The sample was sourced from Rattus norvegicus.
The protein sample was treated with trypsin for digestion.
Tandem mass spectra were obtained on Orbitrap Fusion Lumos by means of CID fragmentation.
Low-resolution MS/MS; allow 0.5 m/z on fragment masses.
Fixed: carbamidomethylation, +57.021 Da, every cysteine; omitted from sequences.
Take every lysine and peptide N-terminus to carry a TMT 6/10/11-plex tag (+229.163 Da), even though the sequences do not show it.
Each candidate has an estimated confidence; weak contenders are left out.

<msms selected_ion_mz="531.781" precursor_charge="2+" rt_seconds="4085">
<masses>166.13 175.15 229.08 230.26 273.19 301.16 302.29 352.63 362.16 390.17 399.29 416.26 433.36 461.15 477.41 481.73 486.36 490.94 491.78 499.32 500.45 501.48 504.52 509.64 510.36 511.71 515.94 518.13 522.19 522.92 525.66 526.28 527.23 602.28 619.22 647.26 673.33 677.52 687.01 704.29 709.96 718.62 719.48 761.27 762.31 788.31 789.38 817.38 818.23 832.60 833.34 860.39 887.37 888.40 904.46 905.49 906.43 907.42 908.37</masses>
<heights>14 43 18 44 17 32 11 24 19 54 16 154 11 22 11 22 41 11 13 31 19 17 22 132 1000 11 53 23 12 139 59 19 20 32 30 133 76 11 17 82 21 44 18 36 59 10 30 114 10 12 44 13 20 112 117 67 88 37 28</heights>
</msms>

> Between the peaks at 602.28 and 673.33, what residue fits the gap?
The match is alanine (A): gap 71.05, residue mass 71.04.

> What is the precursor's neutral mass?
M = (m/z − 1.00728) × 2 = 1061.547 Da.

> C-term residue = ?
Arginine, R.

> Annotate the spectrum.
175.15: y1 +R; 416.26: y4 +GLA; 602.28: y6 +GE; 673.33: y7 +A; 390.17: b1 +C; 461.15: b2 +A; 518.13: b3 +G; 647.26: b4 +E; 704.29: b5 +G; 817.38: b6 +L; 888.40: b7 +A; 789.38: a6; 522.92: prec-H2O(2+); 818.23: b6 M+1

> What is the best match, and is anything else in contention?
CAGEGLAR (99%)